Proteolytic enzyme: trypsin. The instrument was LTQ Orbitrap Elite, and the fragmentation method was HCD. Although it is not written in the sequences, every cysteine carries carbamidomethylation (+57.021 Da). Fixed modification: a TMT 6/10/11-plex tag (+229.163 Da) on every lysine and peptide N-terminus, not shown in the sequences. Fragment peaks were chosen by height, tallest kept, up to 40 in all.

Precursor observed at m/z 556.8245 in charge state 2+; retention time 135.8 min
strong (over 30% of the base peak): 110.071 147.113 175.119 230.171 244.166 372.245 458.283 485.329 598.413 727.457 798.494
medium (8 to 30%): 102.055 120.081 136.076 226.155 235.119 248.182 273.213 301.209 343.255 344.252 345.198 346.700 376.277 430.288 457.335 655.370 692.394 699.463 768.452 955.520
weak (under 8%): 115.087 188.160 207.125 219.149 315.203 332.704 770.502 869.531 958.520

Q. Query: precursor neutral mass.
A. 1111.634 Da = 2 × (m/z − 1.00728).

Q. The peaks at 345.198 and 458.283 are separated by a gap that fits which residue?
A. That is a gap of 113.085, so it matches leucine or isoleucine (L/I) (residue mass 113.084).

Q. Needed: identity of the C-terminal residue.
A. Arginine, symbol R.

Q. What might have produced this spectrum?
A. DLPHFVR
Posterior probability: 95%

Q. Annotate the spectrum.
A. 110.071 = immonium H | 120.081 = immonium F | 175.119 = y1 | 230.171 = intact tag | 345.198 = b1 | 346.700 = b4^2 | 430.288 = a2 | 458.283 = b2 | 655.370 = y5 | 692.394 = b4 | 768.452 = y6

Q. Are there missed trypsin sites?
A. None were missed.